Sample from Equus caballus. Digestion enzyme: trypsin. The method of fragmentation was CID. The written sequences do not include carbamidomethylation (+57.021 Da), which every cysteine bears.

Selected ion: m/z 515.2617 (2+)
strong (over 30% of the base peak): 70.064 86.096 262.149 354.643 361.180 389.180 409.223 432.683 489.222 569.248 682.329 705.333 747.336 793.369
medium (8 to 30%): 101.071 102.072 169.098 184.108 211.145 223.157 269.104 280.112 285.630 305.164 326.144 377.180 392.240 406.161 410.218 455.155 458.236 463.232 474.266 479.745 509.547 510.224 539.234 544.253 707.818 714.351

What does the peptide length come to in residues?
Length: 9 residues.

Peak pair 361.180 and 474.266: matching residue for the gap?
The match is leucine or isoleucine (L/I): gap 113.086, residue mass 113.084.

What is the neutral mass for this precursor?
It comes to 1028.509 Da, via (m/z − 1.00728) × 2.

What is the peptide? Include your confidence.
NPICALGER
Assignment confidence: almost certain, 98%

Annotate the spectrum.
70.064 (immonium P), 86.096 (immonium L/I), 184.108 (a2+), 361.180 (y3+), 458.236 (y8++), 474.266 (y4+), 539.234 (b5-NH3+), 705.333 (y6+)

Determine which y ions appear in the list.
y3, y4, y6 and y8.

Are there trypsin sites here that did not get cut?
No missed sites.

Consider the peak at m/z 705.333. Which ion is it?
Peak at m/z 705.333, assigned y6+: the last 6 residues (CALGER), charge 1+.

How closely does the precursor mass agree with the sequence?
Calculation gives m/z 515.2609, hence an error of +1.5 ppm.